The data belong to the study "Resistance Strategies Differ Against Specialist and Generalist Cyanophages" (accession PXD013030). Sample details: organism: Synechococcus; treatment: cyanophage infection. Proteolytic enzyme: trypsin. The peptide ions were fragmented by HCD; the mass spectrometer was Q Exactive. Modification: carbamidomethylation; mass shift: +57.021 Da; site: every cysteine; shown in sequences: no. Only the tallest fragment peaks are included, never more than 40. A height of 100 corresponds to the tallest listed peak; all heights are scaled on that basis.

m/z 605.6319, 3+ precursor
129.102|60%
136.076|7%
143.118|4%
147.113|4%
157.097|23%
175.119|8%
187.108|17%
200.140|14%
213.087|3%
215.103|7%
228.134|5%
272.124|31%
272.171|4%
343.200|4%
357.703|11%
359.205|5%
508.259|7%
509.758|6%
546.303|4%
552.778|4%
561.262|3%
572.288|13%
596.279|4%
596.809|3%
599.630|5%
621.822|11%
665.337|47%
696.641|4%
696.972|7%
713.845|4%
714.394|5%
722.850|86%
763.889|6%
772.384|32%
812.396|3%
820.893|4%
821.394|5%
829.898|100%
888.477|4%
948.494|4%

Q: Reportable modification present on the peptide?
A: Nope.

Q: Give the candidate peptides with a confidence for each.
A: GVDVDSVQWDAQRPSR
Confidence: almost certain

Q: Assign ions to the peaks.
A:
175.119	y(1)
359.205	y(3)
714.394	y(6)
357.703	y(6) 2+
508.259	y(8) 2+
572.288	y(9) 2+
621.822	y(10) 2+
665.337	y(11) 2+
722.850	y(12) 2+
772.384	y(13) 2+
829.898	y(14) 2+
157.097	b(2)
272.124	b(3)
820.893	b(15) 2+
812.396	y(7)-NH3
713.845	y(12)-H2O 2+
129.102	a(2)
599.630	parent-H2O 3+
187.108	internal SV
200.140	internal VQ-CO
215.103	internal VD
228.134	internal VQ
821.394	b(15) 2+ isotope

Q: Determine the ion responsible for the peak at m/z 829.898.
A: m/z 829.898 is due to y(14) 2+, that is, the last 14 residues (DVDSVQWDAQRPSR), charge 2+.